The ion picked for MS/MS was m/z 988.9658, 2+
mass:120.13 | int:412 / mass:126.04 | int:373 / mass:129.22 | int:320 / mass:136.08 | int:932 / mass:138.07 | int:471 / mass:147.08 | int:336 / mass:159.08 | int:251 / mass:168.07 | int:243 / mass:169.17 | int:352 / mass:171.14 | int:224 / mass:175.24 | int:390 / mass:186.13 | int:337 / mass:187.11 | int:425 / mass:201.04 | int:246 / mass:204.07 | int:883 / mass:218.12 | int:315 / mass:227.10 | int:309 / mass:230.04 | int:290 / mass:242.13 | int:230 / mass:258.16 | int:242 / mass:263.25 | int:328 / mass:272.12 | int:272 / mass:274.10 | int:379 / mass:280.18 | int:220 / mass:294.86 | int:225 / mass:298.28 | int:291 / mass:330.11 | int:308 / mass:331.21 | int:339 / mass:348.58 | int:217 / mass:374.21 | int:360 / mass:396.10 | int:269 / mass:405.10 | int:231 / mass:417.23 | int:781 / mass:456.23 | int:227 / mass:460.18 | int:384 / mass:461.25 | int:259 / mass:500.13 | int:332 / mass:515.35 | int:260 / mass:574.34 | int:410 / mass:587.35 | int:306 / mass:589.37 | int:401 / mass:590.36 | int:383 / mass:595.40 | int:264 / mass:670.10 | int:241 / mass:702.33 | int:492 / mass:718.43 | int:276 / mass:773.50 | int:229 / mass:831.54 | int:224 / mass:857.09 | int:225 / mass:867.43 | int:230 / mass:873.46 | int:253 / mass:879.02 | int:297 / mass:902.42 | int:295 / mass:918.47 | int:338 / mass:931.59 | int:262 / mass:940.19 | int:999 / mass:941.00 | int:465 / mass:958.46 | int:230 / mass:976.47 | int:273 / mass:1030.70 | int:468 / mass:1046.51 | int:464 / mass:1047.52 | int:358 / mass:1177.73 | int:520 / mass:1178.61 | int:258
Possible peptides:
1. T[Phospho]ITFEQFQEALEELAK | moderate, 70%
2. TIT[Phospho]FEQFQEALEELAK | very low, 25%
Localization is not certain.
Taxon: Homo sapiens
Assigned peaks for the first candidate:
147.08  y1
218.12  y2
331.21  y3
460.18  y4
589.37  y5
773.50  y7
902.42  y8
1030.70  y9
1177.73  y10
396.10  b3
201.04  y2-NH3
298.28  b3-H3PO4
574.34  b5-H3PO4
515.35  a4
702.33  y6 or b6-H3PO4
940.19  parent-H3PO4(2+)
120.13  F immonium
1178.61  y10 M+1

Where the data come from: The sample under study is from Homo sapiens. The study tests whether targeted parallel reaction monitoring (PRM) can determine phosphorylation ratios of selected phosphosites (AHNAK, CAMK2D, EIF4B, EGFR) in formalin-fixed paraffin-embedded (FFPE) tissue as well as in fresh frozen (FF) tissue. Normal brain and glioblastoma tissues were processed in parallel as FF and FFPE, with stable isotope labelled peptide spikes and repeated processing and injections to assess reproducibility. Sample conditions: material: fresh frozen brain tissue; clinical group: normal brain. Instrument = Orbitrap Fusion Lumos. The fragment scans are low resolution (about ±0.5 m/z).